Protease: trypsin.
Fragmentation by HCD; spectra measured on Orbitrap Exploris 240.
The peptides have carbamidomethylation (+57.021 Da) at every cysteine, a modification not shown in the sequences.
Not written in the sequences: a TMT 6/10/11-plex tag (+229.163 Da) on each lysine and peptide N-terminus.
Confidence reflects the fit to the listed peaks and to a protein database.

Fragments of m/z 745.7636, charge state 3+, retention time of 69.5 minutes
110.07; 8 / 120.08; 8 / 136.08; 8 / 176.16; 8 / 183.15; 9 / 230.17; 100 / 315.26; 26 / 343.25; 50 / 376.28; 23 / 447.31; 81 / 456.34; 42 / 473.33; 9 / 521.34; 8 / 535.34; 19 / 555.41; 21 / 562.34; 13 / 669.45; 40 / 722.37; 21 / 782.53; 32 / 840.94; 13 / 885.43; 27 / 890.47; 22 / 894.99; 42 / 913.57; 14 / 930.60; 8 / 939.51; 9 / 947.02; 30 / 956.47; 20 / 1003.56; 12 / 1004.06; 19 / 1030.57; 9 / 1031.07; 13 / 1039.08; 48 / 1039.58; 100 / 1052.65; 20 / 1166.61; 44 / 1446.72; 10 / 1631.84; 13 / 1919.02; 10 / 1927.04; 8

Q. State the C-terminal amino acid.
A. Lysine, K.

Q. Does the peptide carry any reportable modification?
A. Modifications to report: none.

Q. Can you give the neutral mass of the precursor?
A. The neutral mass is 2234.269 Da, from (m/z − 1.00728) × 3.

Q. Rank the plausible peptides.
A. LIVNLMRPLAYCDAK [very strong, 99%]

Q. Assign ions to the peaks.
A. y1 (376.28), y2 (447.31), y3 (562.34), y4 (722.37), y5 (885.43), y6 (956.47), y8 (1166.61), y12^2 (840.94), y13^2 (890.47), y14^2 (947.02), b1 (343.25), b2 (456.34), b3 (555.41), b4 (669.45), b5 (782.53), b6 (913.57), b7^2 (535.34), b13^2 (894.99), b7-NH3 (1052.65), a1 (315.26), imm. Y (136.08), cleaved tag (230.17)

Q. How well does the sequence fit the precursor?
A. Expected m/z 745.7634; deviation +0.2 ppm.

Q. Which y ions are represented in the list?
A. y1, y2, y3, y4, y5, y6, y8, y12, y13 and y14.

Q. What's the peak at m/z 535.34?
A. The ion at m/z 535.34 is b7^2, corresponding to the first 7 residues (LIVNLMR), charge 2+.

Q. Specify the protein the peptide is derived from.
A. Annexin A6 (Anxa6, P14824), residues 85 to 99; the same sequence is also encoded elsewhere (other genes: 1).